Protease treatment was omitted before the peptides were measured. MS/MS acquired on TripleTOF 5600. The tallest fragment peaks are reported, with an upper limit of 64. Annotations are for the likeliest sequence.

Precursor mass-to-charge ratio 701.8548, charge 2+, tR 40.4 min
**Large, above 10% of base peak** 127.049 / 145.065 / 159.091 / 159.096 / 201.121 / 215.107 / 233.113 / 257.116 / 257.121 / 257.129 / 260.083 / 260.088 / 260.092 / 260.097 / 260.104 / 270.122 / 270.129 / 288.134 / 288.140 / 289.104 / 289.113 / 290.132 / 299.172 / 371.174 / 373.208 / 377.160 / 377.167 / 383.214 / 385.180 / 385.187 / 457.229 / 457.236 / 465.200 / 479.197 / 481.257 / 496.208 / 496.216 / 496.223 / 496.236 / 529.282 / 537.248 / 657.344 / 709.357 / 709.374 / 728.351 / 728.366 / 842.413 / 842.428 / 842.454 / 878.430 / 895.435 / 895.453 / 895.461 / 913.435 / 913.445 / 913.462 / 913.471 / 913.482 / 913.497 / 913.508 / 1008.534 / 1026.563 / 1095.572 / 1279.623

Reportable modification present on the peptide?
Modifications to report: none.

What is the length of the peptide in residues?
Number of residues: 14.

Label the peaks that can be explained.
- y2, 233.113
- y3, 290.132
- y4, 377.167
- b2, 288.134
- b4, 529.282
- b6, 657.344
- b7, 728.366
- b8, 842.413
- b9, 913.445
- b10, 1026.563
- y2-H2O, 215.107
- y8-H2O, 728.351
- b2-H2O, 270.122
- b3-H2O, 383.214
- b9-H2O, 895.435
- b10-H2O, 1008.534
- b11-H2O, 1095.572
- int(QGA), 257.121
- int(SGD), 260.088
- int(IQG), 299.172
- imm. W, 159.091

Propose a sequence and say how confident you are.
#1 WTIQGAANALSGDV | very likely, 90%
#2 WTLQGAANALSGDV | long shot, 5%
I/L variants: identical fragment masses.

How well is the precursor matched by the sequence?
m/z (calc) = 701.8517; error = +4.4 ppm.

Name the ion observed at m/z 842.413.
The peak at m/z 842.413 is the ion b8, which here means the first 8 residues (WTIQGAAN), charge 1+.